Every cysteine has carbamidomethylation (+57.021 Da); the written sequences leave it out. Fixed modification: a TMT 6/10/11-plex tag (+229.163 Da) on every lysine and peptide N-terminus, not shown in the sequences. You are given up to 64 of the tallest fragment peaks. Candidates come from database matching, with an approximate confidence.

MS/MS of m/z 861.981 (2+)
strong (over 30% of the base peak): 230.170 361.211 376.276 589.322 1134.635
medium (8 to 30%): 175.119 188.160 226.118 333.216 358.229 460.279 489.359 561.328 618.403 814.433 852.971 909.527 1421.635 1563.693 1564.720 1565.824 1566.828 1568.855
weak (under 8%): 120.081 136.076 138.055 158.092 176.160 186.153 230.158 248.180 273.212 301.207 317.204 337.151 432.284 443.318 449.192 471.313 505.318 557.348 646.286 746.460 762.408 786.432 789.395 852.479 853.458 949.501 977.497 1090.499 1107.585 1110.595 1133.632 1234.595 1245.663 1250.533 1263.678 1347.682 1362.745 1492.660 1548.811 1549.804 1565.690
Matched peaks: y1 = 376.276 | y2 = 489.359 | y3 = 618.403 | y4 = 746.460 | y5 = 909.527 | y7 = 1134.635 | y8 = 1263.678 | y9 = 1362.745 | b1 = 361.211 | b2 = 460.279 | b3 = 589.322 | b5 = 814.433 | b6 = 977.497 | b8 = 1234.595 | b9 = 1347.682 | y8-H2O = 1245.663 | a1 = 333.216 | a2 = 432.284 | a3 = 561.328 | a5 = 786.432 | a6 = 949.501 | parent-H2O++ = 852.971 | parent-NH3++ = 853.458 | int. PQ = 226.118 | int. PQYQE = 646.286 | imm. Y = 136.076 | tag ion = 230.170
Possible peptides: {"MVEPQYQELK": "very high, 99%"}
PTMs: only the fixed ones
Theoretical neutral mass: 1721.9428 Da
Intensity explained: 66%
Source protein: Pirin (PIR, O00625)
Observed mass: 1721.947 Da
Residues the ladder does not order: P4-Q5

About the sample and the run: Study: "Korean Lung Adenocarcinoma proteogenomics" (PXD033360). Source organism: Homo sapiens. Conditions of this sample: material: lung tissue; clinical group: never-smoker lung adenocarcinoma without EGFR or ALK alteration; extract: tryptic peptides, high-pH reversed-phase fraction, global proteome; fraction: 10. Digestion was done with trypsin. Which instrument and fragmentation? Q Exactive and HCD.